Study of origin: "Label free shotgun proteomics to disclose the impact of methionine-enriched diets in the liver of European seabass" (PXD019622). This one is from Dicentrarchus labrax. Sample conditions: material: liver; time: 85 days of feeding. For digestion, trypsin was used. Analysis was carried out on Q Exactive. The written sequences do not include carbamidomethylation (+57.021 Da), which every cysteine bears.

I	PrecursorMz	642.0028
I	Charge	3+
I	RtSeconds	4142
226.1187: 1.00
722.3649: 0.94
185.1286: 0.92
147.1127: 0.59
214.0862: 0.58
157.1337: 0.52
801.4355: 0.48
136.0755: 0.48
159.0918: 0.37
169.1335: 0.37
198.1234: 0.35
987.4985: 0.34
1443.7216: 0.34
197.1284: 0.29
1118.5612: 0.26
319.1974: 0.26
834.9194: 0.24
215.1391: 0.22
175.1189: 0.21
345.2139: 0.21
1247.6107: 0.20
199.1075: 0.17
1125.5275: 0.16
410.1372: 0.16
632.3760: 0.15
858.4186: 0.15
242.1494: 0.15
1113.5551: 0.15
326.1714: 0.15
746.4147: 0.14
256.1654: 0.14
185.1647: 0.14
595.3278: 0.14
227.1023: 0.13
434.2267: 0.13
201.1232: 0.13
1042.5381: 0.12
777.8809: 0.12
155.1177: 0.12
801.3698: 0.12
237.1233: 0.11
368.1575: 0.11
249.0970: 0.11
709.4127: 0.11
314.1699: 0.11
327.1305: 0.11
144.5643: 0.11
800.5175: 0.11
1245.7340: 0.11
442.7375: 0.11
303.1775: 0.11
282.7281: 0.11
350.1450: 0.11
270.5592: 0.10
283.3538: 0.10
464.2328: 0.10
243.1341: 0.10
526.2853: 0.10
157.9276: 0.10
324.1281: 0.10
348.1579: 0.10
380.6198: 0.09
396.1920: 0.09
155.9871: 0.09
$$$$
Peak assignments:
* 722.36 = y13(2+)
* 185.13 = b2
* 147.11 = y1
* 157.13 = a2
* 159.09 = Imm-W
* 1443.72 = y13
* 1118.56 = y10
* 319.20 = y3
* 834.92 = y15(2+)
* 1247.61 = y11
* 326.17 = internal PVE
* 746.41 = y7
* 256.17 = b3
* 434.23 = y4
* 777.88 = y14-17(2+)
Matches:
  LAAPQPVEGWEGVRDATK [secure]
Mods: none
Monoisotopic mass: 1922.9850 Da
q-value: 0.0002
Order taken from the database: L1-A2, P4-Q5, P6-V7, G9-E11, G12-R14, A16-T17